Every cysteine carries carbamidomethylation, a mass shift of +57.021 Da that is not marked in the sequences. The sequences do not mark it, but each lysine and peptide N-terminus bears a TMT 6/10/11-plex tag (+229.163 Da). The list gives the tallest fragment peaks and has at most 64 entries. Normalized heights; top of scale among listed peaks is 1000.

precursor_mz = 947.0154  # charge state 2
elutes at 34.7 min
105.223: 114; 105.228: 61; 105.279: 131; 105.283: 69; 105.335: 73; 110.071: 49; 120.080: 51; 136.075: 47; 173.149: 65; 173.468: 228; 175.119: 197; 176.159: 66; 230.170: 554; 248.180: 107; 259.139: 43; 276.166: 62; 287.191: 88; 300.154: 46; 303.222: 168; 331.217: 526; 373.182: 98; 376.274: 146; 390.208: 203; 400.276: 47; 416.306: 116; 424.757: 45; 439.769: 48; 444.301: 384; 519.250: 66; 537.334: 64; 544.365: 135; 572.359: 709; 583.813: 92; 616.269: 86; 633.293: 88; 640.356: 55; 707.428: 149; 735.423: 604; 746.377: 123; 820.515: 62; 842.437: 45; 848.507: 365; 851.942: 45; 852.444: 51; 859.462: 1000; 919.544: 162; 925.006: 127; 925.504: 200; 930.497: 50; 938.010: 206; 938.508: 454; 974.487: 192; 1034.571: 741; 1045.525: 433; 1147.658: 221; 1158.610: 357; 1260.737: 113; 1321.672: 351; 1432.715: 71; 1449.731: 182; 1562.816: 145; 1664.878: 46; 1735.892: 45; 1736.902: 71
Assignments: 175.119 = y1 | 276.166 = y2 | 390.208 = y3 | 519.250 = y4 | 633.293 = y5 | 746.377 = y6 | 859.462 = y7 | 974.487 = y8 | 1045.525 = y9 | 1158.610 = y10 | 1321.672 = y11 | 1449.731 = y12 | 1562.816 = y13 | 331.217 = b1 | 444.301 = b2 | 572.359 = b3 | 735.423 = b4 | 848.507 = b5 | 919.544 = b6 | 1034.571 = b7 | 1147.658 = b8 | 1260.737 = b9 | 259.139 = y2-NH3 | 373.182 = y3-NH3 | 616.269 = y5-NH3 | 842.437 = y7-NH3 | 1432.715 = y12-NH3 | 303.222 = a1 | 416.306 = a2 | 544.365 = a3 | 707.428 = a4 | 820.515 = a5 | 938.010 = parent-H2O 2+ | 938.508 = parent-NH3 2+ | 300.154 = internal IAD | 136.075 = imm. Y | 230.170 = tag ion
Proposed peptide: TLQYIADLLNENTR, very high
Elemental formula: C80[13C]4H138N21[15N]O27
Precursor error: -2.3 ppm
Matched intensity: 81%
Species: Chaetomium thermophilum
Neutral mass: 1892.016 Da
Residues the ladder does not order: none

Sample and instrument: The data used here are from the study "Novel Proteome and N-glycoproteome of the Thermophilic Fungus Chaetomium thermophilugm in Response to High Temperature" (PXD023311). Species: Thermochaetoides thermophila. The sample: strain: CGMCC 3.17990; material: mycelium; medium: CCM medium; time: 3 days growth; temperature: 30, 50 and 55 °C mixed in one TMT set; fraction: 16. For digestion, trypsin was used. MS instrument: Q Exactive Plus | fragmentation: HCD.